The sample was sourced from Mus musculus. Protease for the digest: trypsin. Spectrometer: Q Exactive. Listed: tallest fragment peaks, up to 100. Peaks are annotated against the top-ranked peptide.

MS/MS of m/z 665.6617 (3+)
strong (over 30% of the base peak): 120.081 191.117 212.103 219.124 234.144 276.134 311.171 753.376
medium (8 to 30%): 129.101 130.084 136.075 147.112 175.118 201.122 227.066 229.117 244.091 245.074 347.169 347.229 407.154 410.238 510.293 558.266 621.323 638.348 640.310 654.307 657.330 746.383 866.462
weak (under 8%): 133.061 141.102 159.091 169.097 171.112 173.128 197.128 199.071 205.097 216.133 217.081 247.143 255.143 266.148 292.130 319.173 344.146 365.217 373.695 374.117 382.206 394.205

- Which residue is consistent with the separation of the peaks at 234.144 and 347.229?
  The step is 113.085; leucine or isoleucine (L/I) has residue mass 113.084 and matches it.

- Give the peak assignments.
  147.112 is y1 +K | 234.144 is y2 +S | 347.229 is y3 +L | 510.293 is y4 +Y | 638.348 is y5 +Q | 753.376 is y6 +D | 866.462 is y7 +I | 276.134 is b3 +AFG | 347.169 is b4 +A | 558.266 is b6 +PN | 657.330 is b7 +V | 129.101 is y1-H2O | 130.084 is y1-NH3 | 216.133 is y2-H2O | 621.323 is y5-NH3 | 311.171 is y5-NH3++ | 640.310 is b7-NH3 | 191.117 is a2 | 319.173 is a4 | 141.102 is internal AP-CO | 169.097 is internal AP | 173.128 is internal LS-CO | 201.122 is internal LS | 205.097 is internal FG | 212.103 is internal PN | 217.081 is internal ED-CO | 227.066 is internal ED-H2O | 229.117 is internal VE | 244.091 is internal DQ | 245.074 is internal ED | 292.130 is internal QY | 344.146 is internal VED | 374.117 is internal EDE | 382.206 is internal APNV | 407.154 is internal DQY | 410.238 is internal PNVV | 654.307 is internal PNVVED | 120.081 is imm F | 136.075 is imm Y

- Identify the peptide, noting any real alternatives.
  AFGAPNVVEDEIDQYLSK - firm

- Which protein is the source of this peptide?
  Nuclear protein localization protein 4 homolog (Nploc4, P60670), residues 99 to 116.

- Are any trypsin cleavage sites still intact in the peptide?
  None were missed.

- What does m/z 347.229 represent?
  What appears at m/z 347.229 is y3, namely the last 3 residues (LSK), charge 1+.